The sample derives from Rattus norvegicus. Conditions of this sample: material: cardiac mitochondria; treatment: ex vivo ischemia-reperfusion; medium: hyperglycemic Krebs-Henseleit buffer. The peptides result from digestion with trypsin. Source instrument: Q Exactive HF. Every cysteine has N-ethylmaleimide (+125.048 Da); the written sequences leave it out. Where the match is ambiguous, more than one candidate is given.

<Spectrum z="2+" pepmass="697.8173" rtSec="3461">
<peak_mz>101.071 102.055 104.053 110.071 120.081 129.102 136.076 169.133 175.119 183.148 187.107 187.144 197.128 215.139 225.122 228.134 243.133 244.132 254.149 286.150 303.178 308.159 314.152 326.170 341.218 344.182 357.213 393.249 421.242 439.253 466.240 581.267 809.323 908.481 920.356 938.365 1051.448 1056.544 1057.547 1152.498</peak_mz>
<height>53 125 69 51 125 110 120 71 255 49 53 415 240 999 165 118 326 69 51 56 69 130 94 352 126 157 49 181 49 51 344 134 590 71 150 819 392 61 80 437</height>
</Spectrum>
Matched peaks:
mz,ion
175.119,y1+ +R
303.178,y2+ +Q
466.240,y3+ +Y
581.267,y4+ +D
809.323,y5+ +C
938.365,y6+ +E
1051.448,y7+ +L
1152.498,y8+ +T
243.133,b2+ +EL
344.182,b3+ +T
286.150,y2-NH3+
920.356,y6-H2O+
225.122,b2-H2O+
326.170,b3-H2O+
439.253,b4-H2O+
102.055,a1+
215.139,a2+
101.071,imm(Q)
136.076,imm(Y)
Suggested sequence: ELTLECDYQR, probability 0.99
Modified residues: only the fixed ones | Theoretical neutral mass: 1393.6184 Da | Precursor error: +1.2 ppm | Bonds covered: 8 of 9 | Protein: Atypical kinase COQ8A, mitochondrial (Coq8a, Q5BJQ0) | Location: 402-411 | Measured neutral mass: 1393.620 Da